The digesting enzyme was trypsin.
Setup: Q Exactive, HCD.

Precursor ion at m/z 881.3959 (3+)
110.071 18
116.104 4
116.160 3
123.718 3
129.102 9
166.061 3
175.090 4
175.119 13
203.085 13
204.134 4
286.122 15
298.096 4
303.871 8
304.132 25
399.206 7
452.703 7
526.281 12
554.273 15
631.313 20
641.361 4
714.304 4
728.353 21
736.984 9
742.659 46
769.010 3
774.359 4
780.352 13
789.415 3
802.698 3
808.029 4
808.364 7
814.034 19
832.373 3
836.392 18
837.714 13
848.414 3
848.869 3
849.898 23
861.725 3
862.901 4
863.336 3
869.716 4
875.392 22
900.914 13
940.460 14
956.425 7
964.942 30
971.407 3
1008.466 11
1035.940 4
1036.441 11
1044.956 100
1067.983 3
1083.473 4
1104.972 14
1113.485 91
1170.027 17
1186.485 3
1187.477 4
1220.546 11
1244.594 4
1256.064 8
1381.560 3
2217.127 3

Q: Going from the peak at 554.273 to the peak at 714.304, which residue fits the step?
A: The step is 160.031; cysteine (C) with carbamidomethylation has residue mass 160.031 and matches it.

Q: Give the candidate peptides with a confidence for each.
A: MATLHC(+57.02)QESEGHPRPHYSWYR (0.99)

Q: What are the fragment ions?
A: 110.071 (Imm-H), 175.090 (a2), 175.119 (y1), 203.085 (b2), 286.122 (b3-H2O), 298.096 (int(HC(+57.02))), 304.132 (b3), 399.206 (b4-H2O), 526.281 (a5), 554.273 (b5), 631.313 (y9²⁺), 714.304 (b6), 728.353 (y11²⁺), 774.359 (y5), 780.352 (y18³⁺), 814.034 (y19³⁺), 836.392 (y13²⁺), 837.714 (y20³⁺), 875.392 (precursor-H2O³⁺), 900.914 (y14²⁺), 956.425 (y15-NH3²⁺), 964.942 (y15²⁺), 971.407 (b8), 1008.466 (y7), 1036.441 (y16-NH3²⁺), 1044.956 (y16²⁺), 1104.972 (y17-NH3²⁺), 1113.485 (y17²⁺), 1170.027 (y18²⁺), 1187.477 (b10), 1220.546 (y19²⁺), 1244.594 (y9-NH3), 1256.064 (y20²⁺), 1381.560 (b12)